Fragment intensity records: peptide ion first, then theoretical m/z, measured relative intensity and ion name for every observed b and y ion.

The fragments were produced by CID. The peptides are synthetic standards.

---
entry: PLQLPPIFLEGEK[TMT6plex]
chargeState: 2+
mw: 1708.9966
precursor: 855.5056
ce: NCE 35
masses: [339.203, 376.276, 452.287, 549.340, 562.340, 581.339, 629.866, 686.408, 691.382, 750.437, 759.476, 804.466, 806.979, 906.545, 951.535, 1019.629, 1064.619, 1148.671, 1161.672, 1258.724, 1334.735, 1371.808]
heights: [18, 6, 17, 3, 5, 1, 52, 4, 6, 6, 6, 7, 3, 3, 9, 2, 2, 2, 11, 100, 2, 7]
label: ["b3", "y1", "b4", "b5", "y3", "y8^2", "y9^2", "y10^2", "y4", "y11^2", "b7", "y5", "y12^2", "b8", "y6", "b9", "y7", "b10", "y8", "y9", "b12", "y10"]

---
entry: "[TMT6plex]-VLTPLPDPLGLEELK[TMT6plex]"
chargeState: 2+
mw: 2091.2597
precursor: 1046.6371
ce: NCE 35
masses: [329.239, 376.276, 442.323, 489.360, 515.821, 543.370, 564.347, 618.402, 670.387, 747.445, 753.507, 775.456, 850.560, 860.529, 917.551, 965.587, 1030.635, 1127.687, 1175.724, 1242.714, 1339.767, 1452.851, 1474.872, 1549.904, 1650.952, 1764.036]
heights: [6, 7, 16, 10, 1, 42, 3, 6, 3, 4, 48, 24, 2, 1, 6, 42, 5, 100, 4, 1, 50, 3, 1, 38, 8, 2]
label: ["b1", "y1", "b2", "y2", "y7^2", "b3", "y8^2", "y3", "y10^2", "y4", "b5", "y12^2", "b6", "y5", "y6", "b7", "y7", "y8", "b9", "y9", "y10", "y11", "b12", "y12", "y13", "y14"]

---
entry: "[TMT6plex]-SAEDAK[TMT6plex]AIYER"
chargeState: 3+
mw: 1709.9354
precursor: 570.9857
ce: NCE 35
masses: [175.119, 304.162, 317.202, 388.239, 467.225, 504.806, 517.282, 530.806, 540.324, 580.309, 597.838, 622.866, 632.309, 651.346, 662.359, 697.878, 703.346, 704.398, 768.919]
heights: [9, 1, 3, 3, 3, 3, 8, 26, 95, 2, 7, 35, 62, 4, 3, 4, 3, 25, 100]
label: ["y1", "y2", "b1", "b2", "y3", "y6^2", "b3", "b6^2", "y7^2", "y4", "y8^2", "b8^2", "b4", "y5", "y9^2", "y10^2", "b5", "b9^2", "b10^2"]

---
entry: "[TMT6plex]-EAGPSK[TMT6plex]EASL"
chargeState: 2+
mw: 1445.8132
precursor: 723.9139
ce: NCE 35
masses: [359.213, 388.739, 430.250, 480.782, 487.271, 509.293, 514.811, 544.811, 579.332, 584.324, 614.851, 658.367, 671.356, 776.472, 863.504, 960.556, 1017.578, 1028.614, 1088.615, 1157.657, 1228.694]
heights: [37, 1, 21, 3, 20, 2, 21, 11, 100, 12, 70, 70, 9, 7, 4, 25, 38, 1, 41, 2, 1]
label: ["b1", "y5^2", "b2", "y7^2", "b3", "y8^2", "b6^2", "y9^2", "b7^2", "b4", "b8^2", "b9^2", "b5", "y5", "y6", "y7", "y8", "b6", "y9", "b7", "b8"]

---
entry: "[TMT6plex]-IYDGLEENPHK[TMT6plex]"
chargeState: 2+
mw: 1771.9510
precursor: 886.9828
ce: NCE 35
masses: [343.254, 376.276, 506.318, 513.335, 610.387, 621.345, 678.366, 715.859, 724.430, 791.450, 853.473, 920.493, 982.516, 1049.535, 1152.621, 1163.578, 1267.648, 1397.690, 1430.711]
heights: [10, 19, 10, 19, 48, 100, 5, 10, 10, 14, 14, 14, 10, 19, 76, 38, 10, 10, 14]
label: ["b1", "y1", "b2", "y2", "y3", "b3", "b4", "y10^2", "y4", "b5", "y5", "b6", "y6", "b7", "y8", "b8", "y9", "b10", "y10"]

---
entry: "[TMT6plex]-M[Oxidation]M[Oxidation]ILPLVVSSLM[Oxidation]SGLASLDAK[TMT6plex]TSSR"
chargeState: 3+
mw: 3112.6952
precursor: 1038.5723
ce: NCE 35
masses: [439.766, 750.409, 993.553, 1182.654, 1193.669, 1264.706]
heights: [100, 17, 17, 33, 17, 17]
label: ["y6^2", "b4", "y7", "y21^2", "y9", "y10"]